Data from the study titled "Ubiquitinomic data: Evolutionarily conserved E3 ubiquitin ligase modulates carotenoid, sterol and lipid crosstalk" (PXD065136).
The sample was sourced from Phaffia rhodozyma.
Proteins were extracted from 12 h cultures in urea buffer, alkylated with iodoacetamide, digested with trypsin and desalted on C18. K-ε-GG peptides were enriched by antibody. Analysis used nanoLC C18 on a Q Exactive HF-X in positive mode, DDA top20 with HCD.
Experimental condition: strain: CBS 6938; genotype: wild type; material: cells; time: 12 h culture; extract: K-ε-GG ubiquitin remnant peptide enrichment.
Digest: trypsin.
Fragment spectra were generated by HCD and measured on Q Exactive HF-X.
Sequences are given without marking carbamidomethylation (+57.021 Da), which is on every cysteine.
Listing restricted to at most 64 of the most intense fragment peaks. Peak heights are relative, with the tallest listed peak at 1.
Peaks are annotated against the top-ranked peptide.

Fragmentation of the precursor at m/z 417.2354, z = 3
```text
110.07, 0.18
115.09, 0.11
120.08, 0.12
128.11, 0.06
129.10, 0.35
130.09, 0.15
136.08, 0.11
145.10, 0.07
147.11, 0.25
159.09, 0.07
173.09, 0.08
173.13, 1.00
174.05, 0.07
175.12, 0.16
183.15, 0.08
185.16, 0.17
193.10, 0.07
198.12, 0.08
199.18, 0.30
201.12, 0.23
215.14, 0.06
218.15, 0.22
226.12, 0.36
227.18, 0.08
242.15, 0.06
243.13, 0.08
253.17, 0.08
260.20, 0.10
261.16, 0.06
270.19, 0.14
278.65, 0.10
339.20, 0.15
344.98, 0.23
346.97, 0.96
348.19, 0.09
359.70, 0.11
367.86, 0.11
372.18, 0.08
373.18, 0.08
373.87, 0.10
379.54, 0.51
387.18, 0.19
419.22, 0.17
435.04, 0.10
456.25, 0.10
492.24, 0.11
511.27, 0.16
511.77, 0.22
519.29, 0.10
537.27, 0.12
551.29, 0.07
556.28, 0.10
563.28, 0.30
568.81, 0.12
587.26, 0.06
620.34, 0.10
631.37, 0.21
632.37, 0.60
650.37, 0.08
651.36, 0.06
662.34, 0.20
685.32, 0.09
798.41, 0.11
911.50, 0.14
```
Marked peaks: y1+ +K 147.11, y2+ +N 261.16, y3+ +S 348.19, y4+ +A 419.22, y5+ +H 556.28, y5++ 278.65, y6+ +E 685.32, y7+ +L 798.41, y8+ +L 911.50, y8++ 456.25, y10++ +PQ 568.81, y10+++ 379.54, b3+ +LPQ 339.20, y1-H2O+ 129.10, y1-NH3+ 130.09, y9-H2O++ 511.27, y9-NH3++ 511.77, a2+ 183.15, imm H 110.07
Candidates, best first: {"LPQLLEHASNK": 0.99}
Modified residues: none; Chemical formula: C55H92N16O17; Calculated monoisotopic mass: 1248.6826 Da; Precursor mass error: +1.4 ppm; Share of listed intensity explained: 28%; Source protein: Zinc finger protein 706 (A0A0F7SSI4); Protein positions: 52-62; Protein's organism: Phaffia rhodozyma; Order not shown by the fragments: P2-Q3